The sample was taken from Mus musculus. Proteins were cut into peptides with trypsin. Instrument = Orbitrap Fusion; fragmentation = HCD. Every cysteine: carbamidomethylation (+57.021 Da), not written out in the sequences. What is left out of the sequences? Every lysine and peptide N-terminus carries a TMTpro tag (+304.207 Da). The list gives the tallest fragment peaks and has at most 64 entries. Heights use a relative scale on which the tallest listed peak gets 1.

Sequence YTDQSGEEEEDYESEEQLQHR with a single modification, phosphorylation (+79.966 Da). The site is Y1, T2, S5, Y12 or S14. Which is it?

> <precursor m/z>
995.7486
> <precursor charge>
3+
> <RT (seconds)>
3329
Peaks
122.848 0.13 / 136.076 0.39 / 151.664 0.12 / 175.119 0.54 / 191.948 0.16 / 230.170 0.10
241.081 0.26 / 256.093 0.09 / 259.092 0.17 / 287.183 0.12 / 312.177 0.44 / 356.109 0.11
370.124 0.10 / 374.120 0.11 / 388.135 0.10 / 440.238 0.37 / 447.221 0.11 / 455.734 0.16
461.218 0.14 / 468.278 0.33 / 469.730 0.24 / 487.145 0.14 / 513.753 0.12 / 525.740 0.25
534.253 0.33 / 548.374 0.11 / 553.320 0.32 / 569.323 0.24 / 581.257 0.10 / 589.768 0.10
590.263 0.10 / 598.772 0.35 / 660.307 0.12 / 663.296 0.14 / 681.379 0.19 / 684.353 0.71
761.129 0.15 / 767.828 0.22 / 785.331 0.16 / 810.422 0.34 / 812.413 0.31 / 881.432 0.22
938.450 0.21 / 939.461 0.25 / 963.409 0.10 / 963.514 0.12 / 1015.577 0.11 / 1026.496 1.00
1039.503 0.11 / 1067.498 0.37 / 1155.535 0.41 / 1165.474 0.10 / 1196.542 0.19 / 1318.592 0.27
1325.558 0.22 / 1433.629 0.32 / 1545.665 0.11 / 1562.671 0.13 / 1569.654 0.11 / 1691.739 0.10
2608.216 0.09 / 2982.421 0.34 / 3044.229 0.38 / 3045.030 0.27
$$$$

When tested against b2+ at 569.323, b3+ at 684.353 and b4+ at 812.413, the placement at S5 holds and the placement at T2 does not. The site that agrees with b1+ at 468.278, b3+ at 684.353 and b4+ at 812.413 is S5 and not Y1. The site that agrees with y10+ at 1318.592, y11+ at 1433.629 and y12+ at 1562.671 is S5 and not Y12. S5 carries the modification: YTDQS[+79.9663]GEEEEDYESEEQLQHR.

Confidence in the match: 99%
Annotated peaks: y1+ +R = 175.119, y2+ +H = 312.177, y3+ +Q = 440.238, y4+ +L = 553.320, y5+ +Q = 681.379, y6+ +E = 810.422, y7+ +E = 939.461, y8+ +S = 1026.496, y8++ = 513.753, y9+ +E = 1155.535, y10+ +Y = 1318.592, y11+ +D = 1433.629, y12+ +E = 1562.671, b1+ +Y = 468.278, b2+ +T = 569.323, b3+ +D = 684.353, b4+ +Q = 812.413, b7+ +S[+79.9663]GE = 1165.474, b5-H3PO4+ = 881.432, b6-H3PO4+ = 938.450, b7-H3PO4+ = 1067.498, b8-H3PO4+ = 1196.542, b11-H3PO4+ = 1569.654, internal EE-H2O = 241.081, internal EE = 259.092, internal EED-H2O = 356.109, internal EEE-H2O = 370.124, internal EED = 374.120, internal EEE = 388.135, imm(Y) = 136.076